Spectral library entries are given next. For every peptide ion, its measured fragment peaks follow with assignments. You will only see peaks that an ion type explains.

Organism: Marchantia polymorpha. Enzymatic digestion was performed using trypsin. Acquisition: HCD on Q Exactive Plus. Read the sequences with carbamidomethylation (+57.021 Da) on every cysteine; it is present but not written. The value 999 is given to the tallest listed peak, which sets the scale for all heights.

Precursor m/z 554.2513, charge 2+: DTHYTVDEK
102.055;158 "immonium E"
110.071;466 "immonium H"
129.102;999 "y1-18"
130.086;388 "y1-17"
147.113;594 "y1"
189.087;147 "a2"
239.113;122 "int. TH"
258.144;725 "y2-18"
276.154;632 "y2"
301.129;111 "int. HY"
336.129;148 "b3-18"
354.139;423 "b3"
391.182;142 "y3"
402.175;84 "int. THY"
437.207;60 "y7-18^2"
446.213;603 "y7^2"
479.216;56 "int. YTVD"
517.203;210 "b4"
591.298;247 "y5"
600.240;61 "b5-18"
618.249;103 "b5"
717.316;110 "b6"
754.359;483 "y6"
891.418;96 "y7"
961.388;63 "b8"
Posterior probability: 0.99